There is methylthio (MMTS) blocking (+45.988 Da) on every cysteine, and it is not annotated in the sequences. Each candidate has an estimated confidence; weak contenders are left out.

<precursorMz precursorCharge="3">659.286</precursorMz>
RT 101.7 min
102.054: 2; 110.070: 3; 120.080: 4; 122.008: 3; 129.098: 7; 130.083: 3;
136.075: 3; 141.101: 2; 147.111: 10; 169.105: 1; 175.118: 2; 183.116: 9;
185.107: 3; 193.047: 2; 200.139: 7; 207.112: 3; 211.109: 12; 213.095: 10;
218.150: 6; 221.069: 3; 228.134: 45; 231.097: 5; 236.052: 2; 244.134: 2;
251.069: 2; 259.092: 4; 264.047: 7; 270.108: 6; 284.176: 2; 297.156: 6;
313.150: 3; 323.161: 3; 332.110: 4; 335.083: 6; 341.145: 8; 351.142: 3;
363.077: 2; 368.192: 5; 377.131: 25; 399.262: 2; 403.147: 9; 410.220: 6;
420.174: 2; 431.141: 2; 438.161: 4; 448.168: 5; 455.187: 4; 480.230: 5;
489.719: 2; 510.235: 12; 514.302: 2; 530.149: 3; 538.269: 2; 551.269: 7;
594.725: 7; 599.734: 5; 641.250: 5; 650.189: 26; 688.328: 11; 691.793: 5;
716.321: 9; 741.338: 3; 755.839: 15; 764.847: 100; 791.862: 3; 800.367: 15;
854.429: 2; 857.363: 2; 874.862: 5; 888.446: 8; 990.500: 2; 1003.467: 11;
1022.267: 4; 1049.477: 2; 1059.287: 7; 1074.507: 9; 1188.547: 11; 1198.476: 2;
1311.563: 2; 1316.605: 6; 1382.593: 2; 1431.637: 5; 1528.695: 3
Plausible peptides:
1) LNCAPDGANADSIHACLAK - 99%
Modified residues: only the fixed ones
Molecular formula: C79H130N24O27S4
Cleavages seen: 14 of 18
Source protein: acetylcholinesterase (ACE-2, F6LW94)
Location: 269-287
Order not fixed by the main ion series: L1-N2, G7-A8, S12-I13, C16-L17
Ion assignments: y_1 at 147.111; y_2 at 218.150; y_4 at 480.230; y_5 at 551.269; y_6 at 688.328; y_8 at 888.446; y_9 at 1003.467; y_10 at 1074.507; y_11 at 1188.547; y_13 at 1316.605; y_14 at 1431.637; y_14^2+ at 716.321; y_15 at 1528.695; y_15^2+ at 764.847; y_16^2+ at 800.367; y_17^2+ at 874.862; b_2 at 228.134; b_3 at 377.131; b_4 at 448.168; y_15-18^2+ at 755.839; b_2-17 at 211.109; b_4-17 at 431.141; a_2 at 200.139; a_4 at 420.174; internal NC-28 at 236.052; internal NC at 264.047; internal PDG at 270.108; internal NCA at 335.083; internal APDG at 341.145; internal PDGAN at 455.187; imm. H at 110.070

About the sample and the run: Organism: Heligmosomoides polygyrus bakeri. Conditions of this sample: material: excretory-secretory products; time: L4 stage (6 days post infection). The proteins underwent trypsin digestion. The measurements were made on LTQ Orbitrap Elite.